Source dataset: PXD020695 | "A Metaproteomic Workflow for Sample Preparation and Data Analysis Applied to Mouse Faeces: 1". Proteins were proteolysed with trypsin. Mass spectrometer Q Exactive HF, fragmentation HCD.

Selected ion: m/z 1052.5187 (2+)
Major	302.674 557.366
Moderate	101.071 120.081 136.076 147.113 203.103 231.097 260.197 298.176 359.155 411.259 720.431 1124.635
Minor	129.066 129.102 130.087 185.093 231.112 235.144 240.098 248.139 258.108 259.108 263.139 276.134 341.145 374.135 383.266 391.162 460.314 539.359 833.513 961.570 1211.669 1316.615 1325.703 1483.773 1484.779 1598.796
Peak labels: 557.366 y5 | 101.071 immonium Q | 720.431 y6 | 359.155 b3 | 231.097 b2 | 136.076 immonium Y | 203.103 a2 | 298.176 internal PSL | 147.113 y1 | 411.259 internal PSLI | 120.081 immonium F | 1124.635 y9 | 260.197 y2 | 961.570 y8 | 391.162 internal QFD | 1484.779 y13 isotope | 460.314 y4 | 833.513 y7 | 129.102 y1-H2O | 248.139 internal QF-CO | 185.093 internal PS | 341.145 b3-H2O | 240.098 internal EQ-H2O | 1211.669 y10 | 1483.773 y13 | 1598.796 y14 | 130.087 y1-NH3 | 258.108 internal EQ | 1325.703 y11 | 276.134 internal QF | 539.359 y5-H2O
Match: TEQFDGTNSYQLYPSLIK
Assignment confidence: 0.99
Modifications: none
Theoretical neutral mass: 2103.0161 Da
Mass error: +3.2 ppm
Matched intensity: 82%
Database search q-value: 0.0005
Stretches of unproven order: T1-E2, G6-T7, S15-L16